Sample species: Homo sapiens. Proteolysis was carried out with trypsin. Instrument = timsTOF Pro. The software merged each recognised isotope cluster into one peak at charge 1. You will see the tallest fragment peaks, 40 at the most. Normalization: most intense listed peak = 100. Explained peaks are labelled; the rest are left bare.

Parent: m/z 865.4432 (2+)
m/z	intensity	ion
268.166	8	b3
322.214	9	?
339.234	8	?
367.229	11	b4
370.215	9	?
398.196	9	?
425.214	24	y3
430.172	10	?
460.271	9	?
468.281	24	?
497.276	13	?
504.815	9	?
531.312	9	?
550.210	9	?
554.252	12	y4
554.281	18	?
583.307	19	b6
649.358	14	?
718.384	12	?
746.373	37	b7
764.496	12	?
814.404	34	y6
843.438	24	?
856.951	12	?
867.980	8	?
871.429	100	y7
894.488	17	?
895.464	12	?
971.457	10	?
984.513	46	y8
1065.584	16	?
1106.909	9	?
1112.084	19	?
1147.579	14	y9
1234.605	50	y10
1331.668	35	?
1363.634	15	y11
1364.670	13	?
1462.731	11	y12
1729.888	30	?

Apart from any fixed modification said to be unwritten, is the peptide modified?
No, none.

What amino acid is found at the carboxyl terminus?
R, arginine.

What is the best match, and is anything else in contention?
GPIVESYIGFIESYR
Certainty: 99%

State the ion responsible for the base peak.
m/z 871.429 = y7; the last 7 residues (GFIESYR), charge 1+.

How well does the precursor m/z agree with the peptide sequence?
Since the calculated m/z is 865.4434, the error works out to -0.3 ppm.

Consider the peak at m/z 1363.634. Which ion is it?
The m/z 1363.634 peak is y11, meaning the last 11 residues (ESYIGFIESYR), charge 1+.

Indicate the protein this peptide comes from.
Dipeptidyl peptidase 3 (DPP3, Q9NY33), residues 305 to 319.